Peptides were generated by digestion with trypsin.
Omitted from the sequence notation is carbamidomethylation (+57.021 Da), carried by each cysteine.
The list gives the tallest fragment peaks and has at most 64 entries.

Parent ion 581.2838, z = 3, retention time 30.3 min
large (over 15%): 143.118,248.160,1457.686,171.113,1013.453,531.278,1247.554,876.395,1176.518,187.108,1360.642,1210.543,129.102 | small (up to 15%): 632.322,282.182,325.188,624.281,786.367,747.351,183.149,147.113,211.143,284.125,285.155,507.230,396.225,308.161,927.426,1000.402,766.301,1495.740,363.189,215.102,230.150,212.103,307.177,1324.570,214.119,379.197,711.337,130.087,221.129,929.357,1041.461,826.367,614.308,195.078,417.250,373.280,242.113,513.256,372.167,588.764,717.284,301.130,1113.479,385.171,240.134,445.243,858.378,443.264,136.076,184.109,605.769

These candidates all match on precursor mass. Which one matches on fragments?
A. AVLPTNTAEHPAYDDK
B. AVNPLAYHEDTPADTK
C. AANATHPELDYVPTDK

B fits best.

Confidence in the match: 0.99
Interpreted peaks: y1+ (147.11); y2+ (248.16); y3+ (363.19); y5+ (531.28); y6+ (632.32); y7+ (747.35); y8+ (876.40); y9+ (1013.45); y9++ (507.23); y10+ (1176.52); y10++ (588.76); y11+ (1247.55); y11++ (624.28); y12+ (1360.64); y13+ (1457.69); y14++ (786.37); b2+ (171.11); b3+ (285.16); y1-H2O+ (129.10); y1-NH3+ (130.09); y2-H2O+ (230.15); y6-H2O+ (614.31); y8-H2O+ (858.38); a2+ (143.12); int PL-CO (183.15); int NP-CO (184.11); int PL (211.14); int NP (212.10); int VN (214.12); int PLA (282.18); int PAD (284.13); int YH (301.13); int NPL (325.19); int AYH (372.17); int DTPA (385.17); int NPLA (396.23); int PLAY (445.24); Y immonium (136.08)